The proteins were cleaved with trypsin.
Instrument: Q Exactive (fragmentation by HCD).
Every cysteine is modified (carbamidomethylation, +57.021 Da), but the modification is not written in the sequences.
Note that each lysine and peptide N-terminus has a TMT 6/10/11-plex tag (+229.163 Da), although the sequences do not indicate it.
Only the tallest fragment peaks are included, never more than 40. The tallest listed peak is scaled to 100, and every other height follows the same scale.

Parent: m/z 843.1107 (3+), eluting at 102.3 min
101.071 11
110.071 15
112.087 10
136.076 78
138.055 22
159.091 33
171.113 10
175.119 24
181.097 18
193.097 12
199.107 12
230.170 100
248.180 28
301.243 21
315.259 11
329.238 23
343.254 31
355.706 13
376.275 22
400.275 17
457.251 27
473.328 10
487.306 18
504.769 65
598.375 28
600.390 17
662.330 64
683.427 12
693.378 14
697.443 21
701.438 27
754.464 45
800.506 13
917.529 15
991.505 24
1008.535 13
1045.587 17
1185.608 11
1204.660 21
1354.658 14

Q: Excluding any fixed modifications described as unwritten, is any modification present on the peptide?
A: Nope.

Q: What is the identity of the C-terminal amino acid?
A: Arginine (R)

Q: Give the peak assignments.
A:
- y1+, 175.119
- y4+, 457.251
- y6++, 355.706
- y9+, 1008.535
- y9++, 504.769
- y11++, 662.330
- b1+, 329.238
- b2+, 400.275
- b3+, 487.306
- b4+, 600.390
- b5+, 701.438
- b6+, 800.506
- b10+, 1204.660
- y6-NH3+, 693.378
- y9-NH3+, 991.505
- b5-H2O+, 683.427
- a1+, 301.243
- imm(Q), 101.071
- imm(R-NH3), 112.087
- imm(W), 159.091
- tag ion, 230.170

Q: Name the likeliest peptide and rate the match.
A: VASITVSTTDWEPSNPRPQGR (prob. 99%)

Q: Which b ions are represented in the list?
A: b1, b2, b3, b4, b5, b6 and b10.

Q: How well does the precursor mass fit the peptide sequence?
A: Computed m/z 843.1083, giving +2.9 ppm error.

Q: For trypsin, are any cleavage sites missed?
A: No missed sites.

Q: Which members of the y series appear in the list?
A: y1, y4, y6, y9 and y11.